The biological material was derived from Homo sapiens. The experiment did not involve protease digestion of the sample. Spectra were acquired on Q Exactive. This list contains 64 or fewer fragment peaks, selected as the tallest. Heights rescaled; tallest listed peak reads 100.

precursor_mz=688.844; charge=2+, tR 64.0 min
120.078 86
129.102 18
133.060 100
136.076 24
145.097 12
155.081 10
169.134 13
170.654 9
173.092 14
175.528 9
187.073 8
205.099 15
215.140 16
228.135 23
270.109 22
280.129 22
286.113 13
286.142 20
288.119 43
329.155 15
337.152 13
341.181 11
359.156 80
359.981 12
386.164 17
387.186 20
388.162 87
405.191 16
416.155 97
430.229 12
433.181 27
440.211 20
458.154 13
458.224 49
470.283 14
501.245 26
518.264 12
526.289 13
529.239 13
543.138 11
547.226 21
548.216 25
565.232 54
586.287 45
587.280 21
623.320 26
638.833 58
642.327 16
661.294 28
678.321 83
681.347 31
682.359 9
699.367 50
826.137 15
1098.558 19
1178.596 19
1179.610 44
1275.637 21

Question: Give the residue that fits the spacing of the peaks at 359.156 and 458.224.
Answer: With a residue mass of 99.068, valine (V) matches the gap of 99.068.

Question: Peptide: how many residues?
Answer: The peptide is 14 residues long.

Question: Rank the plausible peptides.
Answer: ATDAVQILGGNGFN
Estimated probability: 0.99

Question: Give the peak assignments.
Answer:
- 133.060: y1
- 120.078: imm. F
- 678.321: y7
- 359.156: b4
- 565.232: y6
- 699.367: b7
- 458.224: b5
- 586.287: b6
- 288.119: b3
- 661.294: y7-NH3
- 433.181: y4-H2O
- 548.216: y6-NH3
- 228.135: VQ internal
- 270.109: b3-H2O
- 280.129: y2
- 286.142: DAV internal
- 387.186: TDAV internal
- 440.211: b5-H2O
- 205.099: GF internal
- 173.092: b2
- 286.113: GGNG internal
- 337.152: y3
- 430.229: a5
- 145.097: a2
- 155.081: b2-H2O
- 187.073: DA internal